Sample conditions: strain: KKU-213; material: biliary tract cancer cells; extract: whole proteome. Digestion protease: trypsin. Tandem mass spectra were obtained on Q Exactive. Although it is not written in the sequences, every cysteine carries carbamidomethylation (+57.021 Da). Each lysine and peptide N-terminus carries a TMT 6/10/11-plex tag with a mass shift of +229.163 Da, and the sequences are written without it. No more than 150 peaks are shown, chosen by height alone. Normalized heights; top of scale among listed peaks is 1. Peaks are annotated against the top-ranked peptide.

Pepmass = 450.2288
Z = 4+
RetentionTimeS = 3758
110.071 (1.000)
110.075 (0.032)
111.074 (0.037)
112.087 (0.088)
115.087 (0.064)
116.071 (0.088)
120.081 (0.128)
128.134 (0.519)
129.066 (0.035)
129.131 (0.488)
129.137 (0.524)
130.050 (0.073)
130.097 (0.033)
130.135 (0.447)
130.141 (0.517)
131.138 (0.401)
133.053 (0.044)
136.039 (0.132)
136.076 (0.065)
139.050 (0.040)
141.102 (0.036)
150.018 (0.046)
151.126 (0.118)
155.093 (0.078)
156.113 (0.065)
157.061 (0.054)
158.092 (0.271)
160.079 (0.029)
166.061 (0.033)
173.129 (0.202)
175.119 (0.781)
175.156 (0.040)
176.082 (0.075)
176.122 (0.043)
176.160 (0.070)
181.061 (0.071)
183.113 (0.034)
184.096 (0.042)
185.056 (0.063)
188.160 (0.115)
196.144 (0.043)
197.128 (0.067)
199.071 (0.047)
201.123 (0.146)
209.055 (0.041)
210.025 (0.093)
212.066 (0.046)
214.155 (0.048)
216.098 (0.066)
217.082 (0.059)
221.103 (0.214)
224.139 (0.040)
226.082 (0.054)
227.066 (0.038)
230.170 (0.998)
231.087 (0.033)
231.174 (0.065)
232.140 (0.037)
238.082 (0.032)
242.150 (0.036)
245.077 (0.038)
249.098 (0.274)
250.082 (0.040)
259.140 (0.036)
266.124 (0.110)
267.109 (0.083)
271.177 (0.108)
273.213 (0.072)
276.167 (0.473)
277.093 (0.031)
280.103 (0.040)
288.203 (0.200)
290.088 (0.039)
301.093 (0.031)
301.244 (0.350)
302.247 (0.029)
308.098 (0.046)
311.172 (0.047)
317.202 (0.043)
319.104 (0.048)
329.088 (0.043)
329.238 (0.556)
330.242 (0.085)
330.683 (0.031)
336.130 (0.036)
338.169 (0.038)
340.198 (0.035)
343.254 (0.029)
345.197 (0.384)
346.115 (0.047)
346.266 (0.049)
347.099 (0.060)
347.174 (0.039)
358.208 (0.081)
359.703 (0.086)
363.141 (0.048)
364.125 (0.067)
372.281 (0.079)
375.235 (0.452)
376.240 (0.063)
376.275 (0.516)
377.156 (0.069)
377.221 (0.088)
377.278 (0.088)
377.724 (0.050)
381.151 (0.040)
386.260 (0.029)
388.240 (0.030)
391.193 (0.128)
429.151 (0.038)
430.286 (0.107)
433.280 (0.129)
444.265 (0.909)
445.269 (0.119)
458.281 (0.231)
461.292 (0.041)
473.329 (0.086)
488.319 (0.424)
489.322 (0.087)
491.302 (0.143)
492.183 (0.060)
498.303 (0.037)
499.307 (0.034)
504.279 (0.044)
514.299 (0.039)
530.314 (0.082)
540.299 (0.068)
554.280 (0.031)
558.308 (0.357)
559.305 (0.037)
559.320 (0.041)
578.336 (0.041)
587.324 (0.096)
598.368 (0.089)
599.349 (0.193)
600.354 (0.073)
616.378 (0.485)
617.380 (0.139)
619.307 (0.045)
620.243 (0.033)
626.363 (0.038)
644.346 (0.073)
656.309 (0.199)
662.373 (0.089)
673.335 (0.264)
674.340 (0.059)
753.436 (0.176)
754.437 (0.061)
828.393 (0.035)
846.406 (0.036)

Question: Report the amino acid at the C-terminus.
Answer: Arginine, i.e. R.

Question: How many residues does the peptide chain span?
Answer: Residues: 13.

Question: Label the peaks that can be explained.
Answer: 175.119 y1, 288.203 y2, 375.235 y3, 488.319 y4, 616.378 y5, 753.436 y6, 377.221 y6^2+, 329.238 b1, 444.265 b2, 558.308 b3, 673.335 b4, 158.092 y1-NH3, 271.177 y2-NH3, 358.208 y3-NH3, 598.368 y5-H2O, 599.349 y5-NH3, 554.280 y9-H2O^2+, 540.299 b3-H2O, 656.309 b4-NH3, 301.244 a1, 530.314 a3, 173.129 int LS-CO, 183.113 int LS-H2O, 201.123 int LS, 214.155 int QL-CO, 217.082 int DE-CO, 227.066 int DE-H2O, 242.150 int QL, 245.077 int DE, 249.098 int EH-H2O, 266.124 int HQ, 267.109 int EH, 363.141 int NEH-H2O, 381.151 int NEH, 110.071 imm(H), 112.087 imm(R-NH3), 230.170 whole tag, 128.134 reporter ion, 129.131 reporter ion, 129.137 reporter ion, 130.135 reporter ion, 130.141 reporter ion, 131.138 reporter ion, 111.074 imm(H) iso1, 176.122 y1 iso1, 231.174 whole tag iso1, 302.247 a1 iso1, 330.242 b1 iso1, 376.240 y3 iso1, 377.724 y6^2+ iso1, 445.269 b2 iso1, 489.322 y4 iso1, 600.354 y5-NH3 iso1, 617.380 y5 iso1, 674.340 b4 iso1, 754.437 y6 iso1

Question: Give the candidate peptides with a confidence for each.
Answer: {"VDNDENEHQLSLR": 0.99}
Likely co-fragmented peptide: DLEGSDIDTR, 3+, precursor 450.56. Ions: 276.167 y2, 391.193 y3, 458.281 b2, 504.279 y4, 587.324 b3, 619.307 y5, 644.346 b4, 846.406 b6